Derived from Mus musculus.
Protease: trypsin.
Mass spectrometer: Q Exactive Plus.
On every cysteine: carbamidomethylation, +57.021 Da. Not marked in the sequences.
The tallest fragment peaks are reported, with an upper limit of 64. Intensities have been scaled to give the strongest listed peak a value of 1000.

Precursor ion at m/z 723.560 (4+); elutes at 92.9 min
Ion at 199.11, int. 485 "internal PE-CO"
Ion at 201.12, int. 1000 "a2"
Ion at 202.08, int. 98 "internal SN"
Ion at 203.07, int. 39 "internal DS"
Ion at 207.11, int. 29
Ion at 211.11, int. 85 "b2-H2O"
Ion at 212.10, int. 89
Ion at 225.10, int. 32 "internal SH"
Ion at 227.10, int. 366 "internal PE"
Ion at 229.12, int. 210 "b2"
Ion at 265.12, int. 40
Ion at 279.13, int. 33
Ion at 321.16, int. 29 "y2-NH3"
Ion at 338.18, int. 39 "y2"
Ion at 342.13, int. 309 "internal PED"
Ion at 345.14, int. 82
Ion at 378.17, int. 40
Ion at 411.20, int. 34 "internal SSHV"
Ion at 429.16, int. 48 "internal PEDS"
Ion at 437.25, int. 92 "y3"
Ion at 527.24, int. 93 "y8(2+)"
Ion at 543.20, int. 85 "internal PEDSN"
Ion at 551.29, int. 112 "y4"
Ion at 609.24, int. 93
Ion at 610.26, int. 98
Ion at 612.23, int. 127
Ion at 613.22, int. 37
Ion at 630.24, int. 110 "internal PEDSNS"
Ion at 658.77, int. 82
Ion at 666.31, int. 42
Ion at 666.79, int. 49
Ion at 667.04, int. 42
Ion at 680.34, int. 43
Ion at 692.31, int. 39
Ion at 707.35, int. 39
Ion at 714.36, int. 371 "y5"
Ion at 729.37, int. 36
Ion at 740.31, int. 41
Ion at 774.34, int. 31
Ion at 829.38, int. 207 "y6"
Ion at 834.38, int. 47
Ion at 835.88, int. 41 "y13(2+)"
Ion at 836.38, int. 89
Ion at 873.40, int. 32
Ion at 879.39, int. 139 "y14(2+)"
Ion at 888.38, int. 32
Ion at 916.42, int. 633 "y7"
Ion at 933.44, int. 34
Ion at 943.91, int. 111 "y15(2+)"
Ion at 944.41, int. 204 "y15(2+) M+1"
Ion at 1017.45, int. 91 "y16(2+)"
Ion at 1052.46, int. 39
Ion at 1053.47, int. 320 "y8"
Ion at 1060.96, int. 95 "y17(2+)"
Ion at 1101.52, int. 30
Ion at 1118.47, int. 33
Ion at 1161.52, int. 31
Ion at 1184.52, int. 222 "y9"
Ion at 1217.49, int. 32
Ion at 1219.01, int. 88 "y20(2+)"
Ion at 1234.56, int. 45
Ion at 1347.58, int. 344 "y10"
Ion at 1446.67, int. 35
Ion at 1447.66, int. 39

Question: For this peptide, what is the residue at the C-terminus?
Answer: R (arginine).

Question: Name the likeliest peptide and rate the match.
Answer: EVPEDSNSFESSHVYMHSDYNVYR
P(correct): 0.99

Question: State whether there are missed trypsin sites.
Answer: No missed cleavages.

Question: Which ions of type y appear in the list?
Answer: y2, y3, y4, y5, y6, y7, y8, y9, y10, y13, y14, y15, y16, y17 and y20.

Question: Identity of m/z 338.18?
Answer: m/z 338.18 = y2; the last 2 residues (YR), charge 1+.